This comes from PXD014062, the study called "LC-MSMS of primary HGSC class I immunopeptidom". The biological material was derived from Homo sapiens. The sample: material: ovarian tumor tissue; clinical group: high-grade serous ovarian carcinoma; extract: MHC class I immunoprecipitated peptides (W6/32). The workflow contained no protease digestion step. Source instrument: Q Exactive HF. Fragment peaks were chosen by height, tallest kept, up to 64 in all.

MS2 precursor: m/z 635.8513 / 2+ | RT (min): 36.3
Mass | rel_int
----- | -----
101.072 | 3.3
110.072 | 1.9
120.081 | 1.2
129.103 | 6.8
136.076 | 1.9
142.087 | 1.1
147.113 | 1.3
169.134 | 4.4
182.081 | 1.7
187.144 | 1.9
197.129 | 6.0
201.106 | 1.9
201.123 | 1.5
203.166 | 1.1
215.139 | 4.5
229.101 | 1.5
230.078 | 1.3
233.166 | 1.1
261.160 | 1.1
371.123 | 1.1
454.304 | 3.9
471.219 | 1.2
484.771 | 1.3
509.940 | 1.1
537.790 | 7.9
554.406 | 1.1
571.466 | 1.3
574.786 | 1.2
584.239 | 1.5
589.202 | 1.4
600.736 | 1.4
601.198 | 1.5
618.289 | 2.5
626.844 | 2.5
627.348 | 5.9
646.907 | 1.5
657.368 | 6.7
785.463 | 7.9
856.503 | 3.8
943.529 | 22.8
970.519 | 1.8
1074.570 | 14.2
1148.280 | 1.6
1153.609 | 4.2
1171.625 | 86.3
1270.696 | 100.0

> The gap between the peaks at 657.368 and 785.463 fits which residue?
A gap of 128.095 fits lysine (K), residue mass 128.095.

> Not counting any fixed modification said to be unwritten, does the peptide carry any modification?
Negative.

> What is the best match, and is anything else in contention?
1. VPMSAKNRPGTL | 99%

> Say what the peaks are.
1270.696 -> p, 1171.625 -> y11, 943.529 -> y9, 1074.570 -> y10, 537.790 -> y10(2+), 785.463 -> y7, 657.368 -> y6, 197.129 -> b2, 215.139 -> y2-H2O, 169.134 -> a2, 1153.609 -> y11-H2O, 856.503 -> y8, 626.844 -> p-H2O(2+), 201.106 -> internal PM-CO, 229.101 -> internal PM

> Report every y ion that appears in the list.
y6, y7, y8, y9, y10 and y11.

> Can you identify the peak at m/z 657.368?
The identity of the m/z 657.368 peak is y6: the last 6 residues (NRPGTL), charge 1+.

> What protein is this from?
Sickle tail protein homolog (KIAA1217, Q5T5P2), residues 1750 to 1761.

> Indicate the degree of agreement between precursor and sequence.
Error in ppm: +1.3 (calculated m/z 635.8504).